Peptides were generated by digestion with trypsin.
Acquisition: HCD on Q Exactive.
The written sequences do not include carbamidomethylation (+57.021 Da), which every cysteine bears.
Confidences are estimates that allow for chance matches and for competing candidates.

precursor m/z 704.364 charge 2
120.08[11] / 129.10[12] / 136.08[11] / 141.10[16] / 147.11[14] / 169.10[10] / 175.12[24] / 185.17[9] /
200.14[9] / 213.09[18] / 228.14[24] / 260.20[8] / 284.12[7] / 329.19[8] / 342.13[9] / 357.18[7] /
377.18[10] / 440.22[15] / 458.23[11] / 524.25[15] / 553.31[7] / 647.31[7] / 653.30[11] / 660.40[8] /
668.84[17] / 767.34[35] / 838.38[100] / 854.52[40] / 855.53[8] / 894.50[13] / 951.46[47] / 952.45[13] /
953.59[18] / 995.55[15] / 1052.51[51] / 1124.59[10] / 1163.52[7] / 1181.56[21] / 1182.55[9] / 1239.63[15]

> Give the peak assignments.
120.08 = F immonium, 129.10 = y1-H2O, 141.10 = a2, 147.11 = y1, 169.10 = b2, 260.20 = y2, 284.12 = b3, 342.13 = int. PDE, 660.40 = y6, 668.84 = y12++, 894.50 = y8, 995.55 = y9, 1124.59 = y10, 1239.63 = y11

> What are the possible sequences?
- APDETSFSEALLK (confidence 99%)

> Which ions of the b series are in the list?
b2 and b3.

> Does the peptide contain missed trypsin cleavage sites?
None.

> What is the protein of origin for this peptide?
Interleukin enhancer-binding factor 2 (ILF2, Q12905), residues 47 to 59.